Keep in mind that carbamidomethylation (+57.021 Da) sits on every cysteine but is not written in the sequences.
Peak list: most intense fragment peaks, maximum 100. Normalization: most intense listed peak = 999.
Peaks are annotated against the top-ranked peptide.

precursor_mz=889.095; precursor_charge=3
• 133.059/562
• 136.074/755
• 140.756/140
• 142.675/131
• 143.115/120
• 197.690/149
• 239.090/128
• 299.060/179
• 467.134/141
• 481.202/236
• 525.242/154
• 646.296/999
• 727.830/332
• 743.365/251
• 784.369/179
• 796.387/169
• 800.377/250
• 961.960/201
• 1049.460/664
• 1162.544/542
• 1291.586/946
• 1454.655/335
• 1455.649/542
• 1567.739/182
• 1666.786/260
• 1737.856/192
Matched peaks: 133.059 y1 +N; 743.365 y7; 800.377 y8 +G; 1049.460 b9; 525.242 b9++; 1162.544 b10 +I; 1291.586 b11 +E; 646.296 b11++; 1454.655 b12 +Y; 727.830 b12++; 1567.739 b13 +I; 784.369 b13++; 1666.786 b14 +V; 1737.856 b15 +A; 961.960 b17++ +QG; 136.074 immonium Y; 1455.649 b12 M+1
Call: RPMDVYETGIEYIVAQGPTNQGLN, 90%
Molecular formula: C116H181N31O39S; Theoretical neutral mass: 2664.2854 Da; Source protein: ADAMTS-like protein 2 (Adamtsl2, Q7TSK7); Location: 288-311; Organism: Mus musculus; Cleavage: one end was not made by the enzyme

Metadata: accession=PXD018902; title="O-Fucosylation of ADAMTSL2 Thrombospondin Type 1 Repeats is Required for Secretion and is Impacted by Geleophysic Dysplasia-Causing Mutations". This one is from Mus musculus. The sample: strain: HEK293T (expression host); material: purified recombinant ADAMTSL2-Myc-6xHis protein. The sample was digested using trypsin. Spectra were acquired by HCD fragmentation; the instrument was Q Exactive.